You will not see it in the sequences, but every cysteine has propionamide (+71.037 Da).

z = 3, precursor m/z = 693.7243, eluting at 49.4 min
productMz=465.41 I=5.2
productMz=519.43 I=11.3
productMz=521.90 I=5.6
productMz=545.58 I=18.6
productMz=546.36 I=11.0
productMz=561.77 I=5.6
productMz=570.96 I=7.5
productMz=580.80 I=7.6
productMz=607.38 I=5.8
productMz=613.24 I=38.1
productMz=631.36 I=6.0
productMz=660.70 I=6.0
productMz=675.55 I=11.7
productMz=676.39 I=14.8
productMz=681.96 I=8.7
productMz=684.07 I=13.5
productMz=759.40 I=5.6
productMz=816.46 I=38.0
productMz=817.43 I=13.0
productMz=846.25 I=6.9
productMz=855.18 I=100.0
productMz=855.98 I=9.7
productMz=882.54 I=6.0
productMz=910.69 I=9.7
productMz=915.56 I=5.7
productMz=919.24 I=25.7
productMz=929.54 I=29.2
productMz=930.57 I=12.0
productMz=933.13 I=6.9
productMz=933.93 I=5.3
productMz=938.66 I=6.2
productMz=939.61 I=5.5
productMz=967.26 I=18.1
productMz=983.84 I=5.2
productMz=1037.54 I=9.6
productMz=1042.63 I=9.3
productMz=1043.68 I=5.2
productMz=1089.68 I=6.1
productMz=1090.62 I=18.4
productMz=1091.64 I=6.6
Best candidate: IEKPEQVNVILGQSHFIK
Conf.: 0.99
Mods: none
Share of listed intensity explained: 63%
Bond coverage: 10 of 17
Measured neutral mass: 2078.151 Da
Order not fixed by the main ion series: P4-N8, S14-I17
Assigned peaks: 465.41 = y8²⁺, 519.43 = b9²⁺, 521.90 = y9²⁺, 613.24 = y16³⁺, 631.36 = y5, 759.40 = y6, 816.46 = y7, 817.43 = y7 isotope, 855.18 = y15²⁺, 919.24 = y16²⁺, 929.54 = y8, 930.57 = y8 isotope, 938.66 = b8, 967.26 = b17²⁺, 983.84 = y17²⁺, 1037.54 = b9, 1042.63 = y9, 1043.68 = y9 isotope

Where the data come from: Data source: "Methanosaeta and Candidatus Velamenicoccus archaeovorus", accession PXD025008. Proteins were subjected to digestion with trypsin. Measured on LTQ Orbitrap Velos (CID). Fragment m/z values are accurate only to about 0.5.